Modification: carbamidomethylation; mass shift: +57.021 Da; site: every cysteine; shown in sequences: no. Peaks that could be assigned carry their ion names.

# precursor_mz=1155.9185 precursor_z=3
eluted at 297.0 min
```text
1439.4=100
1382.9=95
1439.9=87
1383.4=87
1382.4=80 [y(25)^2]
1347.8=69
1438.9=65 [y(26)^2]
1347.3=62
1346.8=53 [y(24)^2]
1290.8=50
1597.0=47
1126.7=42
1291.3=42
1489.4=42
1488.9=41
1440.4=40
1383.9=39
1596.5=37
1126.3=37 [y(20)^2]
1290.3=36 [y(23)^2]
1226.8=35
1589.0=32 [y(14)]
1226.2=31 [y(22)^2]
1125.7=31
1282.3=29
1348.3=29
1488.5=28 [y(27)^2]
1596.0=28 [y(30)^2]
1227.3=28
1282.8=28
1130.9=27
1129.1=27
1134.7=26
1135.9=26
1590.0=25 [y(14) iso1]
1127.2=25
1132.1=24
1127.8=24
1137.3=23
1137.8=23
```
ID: FQGSAVLALQEASEAYLVGLFEDTNLCAIHAK
Certainty: 0.90
Mods: only the fixed ones; Elemental formula: C155H241N39O49S; Error: +1.5 ppm; Share of listed intensity explained: 24%; Bond coverage: 9 of 31; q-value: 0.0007

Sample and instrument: Sample details: organism: marine plankton community; material: particulate biomass on filter; setting: 200 m depth; station: 5. The digest was prepared with trypsin. Acquisition instrument: Orbitrap Fusion. Fragment masses are of low resolution, good to about 0.5 m/z.